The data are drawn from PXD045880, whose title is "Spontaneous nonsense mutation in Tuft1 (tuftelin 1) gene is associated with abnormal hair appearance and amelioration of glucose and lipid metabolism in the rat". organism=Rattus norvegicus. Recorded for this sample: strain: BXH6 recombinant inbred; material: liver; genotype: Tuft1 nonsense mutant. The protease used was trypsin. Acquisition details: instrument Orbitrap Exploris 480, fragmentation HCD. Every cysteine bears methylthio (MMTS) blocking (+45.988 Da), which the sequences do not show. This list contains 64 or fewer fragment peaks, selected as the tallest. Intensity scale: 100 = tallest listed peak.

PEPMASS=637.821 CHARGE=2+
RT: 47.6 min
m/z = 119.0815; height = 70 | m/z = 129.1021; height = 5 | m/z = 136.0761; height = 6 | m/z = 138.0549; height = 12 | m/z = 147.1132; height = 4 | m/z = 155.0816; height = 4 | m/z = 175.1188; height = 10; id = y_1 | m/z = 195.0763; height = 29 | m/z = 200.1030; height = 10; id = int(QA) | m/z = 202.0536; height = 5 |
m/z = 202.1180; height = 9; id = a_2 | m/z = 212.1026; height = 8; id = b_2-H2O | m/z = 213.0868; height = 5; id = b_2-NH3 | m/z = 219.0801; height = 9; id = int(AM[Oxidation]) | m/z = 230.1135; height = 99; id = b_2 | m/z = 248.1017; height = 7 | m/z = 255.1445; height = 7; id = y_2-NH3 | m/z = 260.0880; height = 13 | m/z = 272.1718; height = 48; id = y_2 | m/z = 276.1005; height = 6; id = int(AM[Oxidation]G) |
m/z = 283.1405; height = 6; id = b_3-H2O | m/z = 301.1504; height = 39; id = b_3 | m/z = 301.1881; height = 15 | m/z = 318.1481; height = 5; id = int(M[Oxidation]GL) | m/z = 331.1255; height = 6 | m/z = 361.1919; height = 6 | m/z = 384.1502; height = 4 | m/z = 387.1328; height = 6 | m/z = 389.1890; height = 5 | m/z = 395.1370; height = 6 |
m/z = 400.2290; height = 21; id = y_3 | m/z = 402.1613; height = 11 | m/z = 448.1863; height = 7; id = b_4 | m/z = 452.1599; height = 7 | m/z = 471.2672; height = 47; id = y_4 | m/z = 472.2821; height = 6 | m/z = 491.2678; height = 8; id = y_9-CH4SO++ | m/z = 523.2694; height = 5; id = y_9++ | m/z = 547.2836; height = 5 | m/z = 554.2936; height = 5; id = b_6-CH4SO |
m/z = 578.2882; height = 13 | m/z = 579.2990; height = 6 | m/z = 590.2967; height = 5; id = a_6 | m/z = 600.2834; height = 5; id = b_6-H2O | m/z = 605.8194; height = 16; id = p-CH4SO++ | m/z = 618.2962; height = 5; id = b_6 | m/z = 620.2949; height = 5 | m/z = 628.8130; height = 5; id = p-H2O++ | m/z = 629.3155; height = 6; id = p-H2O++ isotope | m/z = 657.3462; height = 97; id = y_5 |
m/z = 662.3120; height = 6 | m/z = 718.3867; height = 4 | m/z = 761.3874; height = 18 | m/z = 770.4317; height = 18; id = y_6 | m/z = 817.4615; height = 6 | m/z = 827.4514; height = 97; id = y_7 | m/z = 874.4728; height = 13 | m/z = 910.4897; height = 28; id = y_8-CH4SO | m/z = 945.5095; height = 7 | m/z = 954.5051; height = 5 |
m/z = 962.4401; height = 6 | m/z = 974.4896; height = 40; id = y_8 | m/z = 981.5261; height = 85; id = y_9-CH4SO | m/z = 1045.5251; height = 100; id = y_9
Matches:
- TQAM[Oxidation]GLWAQPR 99%
Elemental formula: C55H87N17O16S; Share of listed intensity explained: 73%; Bonds covered: 9 of 10; From protein: Alpha-methylacyl-CoA racemase (Amacr, P70473); Location: 198-208; Taxon: Rattus norvegicus; Observed mass: 1273.627 Da